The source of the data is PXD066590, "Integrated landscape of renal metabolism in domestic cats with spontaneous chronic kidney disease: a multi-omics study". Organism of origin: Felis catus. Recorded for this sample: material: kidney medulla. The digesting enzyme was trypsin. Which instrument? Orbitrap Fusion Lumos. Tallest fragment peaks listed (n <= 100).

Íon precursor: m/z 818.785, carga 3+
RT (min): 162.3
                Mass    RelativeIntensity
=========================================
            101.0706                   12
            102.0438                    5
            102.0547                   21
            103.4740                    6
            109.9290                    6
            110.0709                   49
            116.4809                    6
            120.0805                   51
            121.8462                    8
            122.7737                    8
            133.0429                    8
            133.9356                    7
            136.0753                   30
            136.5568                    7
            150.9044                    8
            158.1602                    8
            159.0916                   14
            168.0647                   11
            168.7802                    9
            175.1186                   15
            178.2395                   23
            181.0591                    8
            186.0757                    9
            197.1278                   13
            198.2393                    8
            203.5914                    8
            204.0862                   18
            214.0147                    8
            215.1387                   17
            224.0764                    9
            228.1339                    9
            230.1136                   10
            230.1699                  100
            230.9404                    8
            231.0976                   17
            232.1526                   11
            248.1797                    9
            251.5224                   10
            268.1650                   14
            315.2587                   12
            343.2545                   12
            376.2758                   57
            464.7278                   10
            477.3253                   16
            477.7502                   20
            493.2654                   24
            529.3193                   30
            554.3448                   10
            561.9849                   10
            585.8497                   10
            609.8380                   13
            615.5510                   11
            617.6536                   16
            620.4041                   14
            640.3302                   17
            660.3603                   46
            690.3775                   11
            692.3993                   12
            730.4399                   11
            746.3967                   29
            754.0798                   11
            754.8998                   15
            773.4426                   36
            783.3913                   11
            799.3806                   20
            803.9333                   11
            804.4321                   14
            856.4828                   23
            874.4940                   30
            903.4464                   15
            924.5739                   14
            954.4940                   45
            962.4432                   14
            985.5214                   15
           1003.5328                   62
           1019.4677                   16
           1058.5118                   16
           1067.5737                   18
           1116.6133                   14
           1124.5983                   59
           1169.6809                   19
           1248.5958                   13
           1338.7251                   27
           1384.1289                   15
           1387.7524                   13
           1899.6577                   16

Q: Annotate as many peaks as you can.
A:
230.17 whole tag
1003.53 b7
1124.60 y10
110.07 Imm-H
660.36 b4
954.49 y8
773.44 b5
874.49 b6
529.32 b3
746.40 y6
1338.73 y12
856.48 b6-H2O
102.05 Imm-E
477.75 y8 2+
1067.57 y9
175.12 y1
985.52 b7-H2O
1116.61 b8
343.25 b1
315.26 a1
101.07 Imm-Q
133.04 Imm-C(cam)

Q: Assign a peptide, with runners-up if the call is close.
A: {"(tmt)-LADMLTEITLGLHAC(cam)LQLGR": "very strong"}

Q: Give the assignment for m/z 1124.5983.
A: The m/z 1124.5983 peak is y10, meaning the last 10 residues (GLHACLQLGR), charge 1+.

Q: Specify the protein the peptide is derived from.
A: Glutaryl-CoA dehydrogenase, mitochondrial (GCDH, A0ABI8ARR6), residues 336 to 355.

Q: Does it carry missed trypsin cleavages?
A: No missed sites.

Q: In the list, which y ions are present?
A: y1, y6, y8, y9, y10 and y12.